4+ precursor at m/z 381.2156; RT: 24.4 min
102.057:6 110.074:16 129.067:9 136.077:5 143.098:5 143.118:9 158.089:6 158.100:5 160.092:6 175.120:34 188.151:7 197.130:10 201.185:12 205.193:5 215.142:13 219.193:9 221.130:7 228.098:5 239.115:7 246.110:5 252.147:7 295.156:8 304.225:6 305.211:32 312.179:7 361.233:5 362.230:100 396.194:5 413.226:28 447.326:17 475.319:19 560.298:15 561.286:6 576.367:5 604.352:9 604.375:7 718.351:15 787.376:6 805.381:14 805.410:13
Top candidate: [iTRAQ8plex]-GLEISGTFTHR (fairly high, 90%)
Mods: an iTRAQ 8-plex tag on the N-terminus | Calculated monoisotopic mass: 1520.8254 Da | Bonds covered: 9 of 10
Ion assignments: 110.074 = imm(H), 175.120 = y1, 228.098 = internal SGT-18, 239.115 = internal TH, 246.110 = internal SGT, 295.156 = y2-17, 305.211 = cleaved tag, 312.179 = y2, 362.230 = b1, 396.194 = y3-17, 413.226 = y3, 447.326 = a2, 475.319 = b2, 560.298 = y4, 576.367 = a3, 604.352 = b3, 718.351 = y6, 787.376 = y7-18, 805.381 = y7

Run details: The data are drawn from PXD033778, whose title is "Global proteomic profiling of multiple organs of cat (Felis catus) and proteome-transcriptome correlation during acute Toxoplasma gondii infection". This one is from Felis catus. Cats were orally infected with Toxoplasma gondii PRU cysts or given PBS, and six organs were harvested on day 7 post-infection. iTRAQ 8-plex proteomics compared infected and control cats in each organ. The sample: time: 7 days post-infection. Proteins were digested with trypsin. Spectra from TripleTOF 5600.